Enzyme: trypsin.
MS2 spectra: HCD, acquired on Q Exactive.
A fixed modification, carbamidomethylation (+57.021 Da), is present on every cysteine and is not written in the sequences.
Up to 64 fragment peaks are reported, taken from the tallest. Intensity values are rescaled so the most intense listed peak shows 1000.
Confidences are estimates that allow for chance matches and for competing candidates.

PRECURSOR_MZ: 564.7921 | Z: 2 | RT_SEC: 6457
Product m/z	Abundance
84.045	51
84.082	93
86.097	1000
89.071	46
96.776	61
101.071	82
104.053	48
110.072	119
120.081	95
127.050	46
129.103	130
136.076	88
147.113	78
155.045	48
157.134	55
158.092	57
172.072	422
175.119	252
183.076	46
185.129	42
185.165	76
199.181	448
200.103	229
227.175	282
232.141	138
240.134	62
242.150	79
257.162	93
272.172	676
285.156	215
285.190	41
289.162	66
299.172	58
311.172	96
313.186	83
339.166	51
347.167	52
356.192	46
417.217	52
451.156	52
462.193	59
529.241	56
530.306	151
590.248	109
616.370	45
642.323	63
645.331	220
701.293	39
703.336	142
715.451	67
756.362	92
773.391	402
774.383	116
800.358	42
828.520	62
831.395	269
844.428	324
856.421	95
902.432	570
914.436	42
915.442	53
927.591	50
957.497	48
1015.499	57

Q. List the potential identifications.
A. GNLAQDLQNR
Assignment confidence: 0.99

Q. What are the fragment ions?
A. 84.05 is immonium Q-NH3, 86.10 is immonium L/I, 101.07 is immonium Q, 155.05 is b2-NH3, 158.09 is y1-NH3, 172.07 is b2, 175.12 is y1, 257.16 is a3, 285.16 is b3, 289.16 is y2, 299.17 is internal NLA, 313.19 is internal LAQ, 339.17 is b4-NH3, 356.19 is b4, 417.22 is y3, 530.31 is y4, 645.33 is y5, 756.36 is y6-NH3, 773.39 is y6, 844.43 is y7

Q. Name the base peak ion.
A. You are looking at immonium L/I at m/z 86.097, which corresponds to the immonium ion of leucine or isoleucine.

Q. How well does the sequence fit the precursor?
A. Theoretical m/z = 564.7914, thus error = +1.2 ppm.